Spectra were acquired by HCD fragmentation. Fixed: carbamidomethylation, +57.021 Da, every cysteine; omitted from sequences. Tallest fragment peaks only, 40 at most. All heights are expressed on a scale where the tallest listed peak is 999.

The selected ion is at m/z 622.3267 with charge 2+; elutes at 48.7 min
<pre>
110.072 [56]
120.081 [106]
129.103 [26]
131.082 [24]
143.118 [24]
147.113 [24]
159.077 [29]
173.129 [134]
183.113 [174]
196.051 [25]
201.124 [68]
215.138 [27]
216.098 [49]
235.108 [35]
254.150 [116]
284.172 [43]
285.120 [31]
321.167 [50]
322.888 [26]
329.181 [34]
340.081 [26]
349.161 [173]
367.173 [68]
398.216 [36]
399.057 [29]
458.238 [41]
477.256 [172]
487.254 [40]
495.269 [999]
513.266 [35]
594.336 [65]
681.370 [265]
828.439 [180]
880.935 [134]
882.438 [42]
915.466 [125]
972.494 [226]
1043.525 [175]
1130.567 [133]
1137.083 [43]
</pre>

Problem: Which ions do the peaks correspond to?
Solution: 147.11: y1; 284.17: y2; 398.22: y4; 495.27: y5; 594.34: y6; 681.37: y7; 828.44: y8; 915.47: y9; 458.24: y9²⁺; 972.49: y10; 1043.53: y11; 1130.57: y12; 201.12: b2; 329.18: b4; 129.10: y1-H2O; 513.27: y11-H2O²⁺; 183.11: b2-H2O; 254.15: b3-H2O; 173.13: a2; 131.08: internal SA-CO; 159.08: internal SA; 216.10: internal SAG; 235.11: internal SF; 349.16: internal PGGH; 110.07: imm. H; 120.08: imm. F

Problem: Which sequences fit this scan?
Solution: ISAGSFSVPGGHK
Posterior probability: 0.99